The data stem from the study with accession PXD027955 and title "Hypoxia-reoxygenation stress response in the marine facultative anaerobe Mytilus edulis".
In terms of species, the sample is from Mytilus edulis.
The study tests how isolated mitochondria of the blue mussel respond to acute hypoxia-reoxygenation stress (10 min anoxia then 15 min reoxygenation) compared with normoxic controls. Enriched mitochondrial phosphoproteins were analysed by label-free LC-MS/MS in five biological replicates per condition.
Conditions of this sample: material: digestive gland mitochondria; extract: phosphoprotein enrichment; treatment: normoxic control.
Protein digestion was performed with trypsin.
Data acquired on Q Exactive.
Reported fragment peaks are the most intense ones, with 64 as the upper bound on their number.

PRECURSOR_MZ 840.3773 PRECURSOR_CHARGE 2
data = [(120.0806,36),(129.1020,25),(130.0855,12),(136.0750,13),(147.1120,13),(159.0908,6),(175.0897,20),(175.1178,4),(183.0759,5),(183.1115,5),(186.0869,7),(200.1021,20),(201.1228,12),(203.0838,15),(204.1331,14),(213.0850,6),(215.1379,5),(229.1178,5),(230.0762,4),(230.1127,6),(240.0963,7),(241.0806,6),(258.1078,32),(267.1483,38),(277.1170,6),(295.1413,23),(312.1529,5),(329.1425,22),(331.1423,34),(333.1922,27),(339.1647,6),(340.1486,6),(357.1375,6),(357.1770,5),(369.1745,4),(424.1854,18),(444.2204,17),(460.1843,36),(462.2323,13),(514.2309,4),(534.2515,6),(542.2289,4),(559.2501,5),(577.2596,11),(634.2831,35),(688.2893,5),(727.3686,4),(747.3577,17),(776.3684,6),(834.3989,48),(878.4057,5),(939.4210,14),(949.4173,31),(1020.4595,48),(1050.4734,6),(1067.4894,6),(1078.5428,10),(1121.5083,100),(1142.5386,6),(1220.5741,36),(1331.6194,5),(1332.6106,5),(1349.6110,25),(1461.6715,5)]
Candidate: MAQEVTADSLGDEWK (fairly confident)
Monoisotopic mass: 1678.7509 Da
Mass error: -6.4 ppm
From protein: 40S ribosomal protein S6 (MEDL_10260, A0A8S3QFE6)
Protein positions: 32-46
Protein's organism: Mytilus edulis
Matched peaks:
* 129.10 = y1-18
* 130.09 = y1-17
* 147.11 = y1
* 159.09 = W immonium
* 175.09 = a2
* 183.11 = int(VT-18)
* 200.10 = int(AQ)
* 201.12 = int(VT)
* 203.08 = b2
* 229.12 = int(EV)
* 230.11 = int(QE-28)
* 240.10 = int(QE-18)
* 258.11 = int(QE)
* 329.14 = int(AQE)
* 331.14 = b3
* 333.19 = y2
* 339.16 = int(QEV-18)
* 357.18 = int(QEV)
* 444.22 = y3-18
* 460.18 = b4
* 462.23 = y3
* 542.23 = b5-17
* 559.25 = b5
* 577.26 = y4
* 634.28 = y5
* 747.36 = y6
* 834.40 = y7
* 949.42 = y8
* 1020.46 = y9
* 1121.51 = y10
* 1220.57 = y11
* 1331.62 = y12-18
* 1349.61 = y12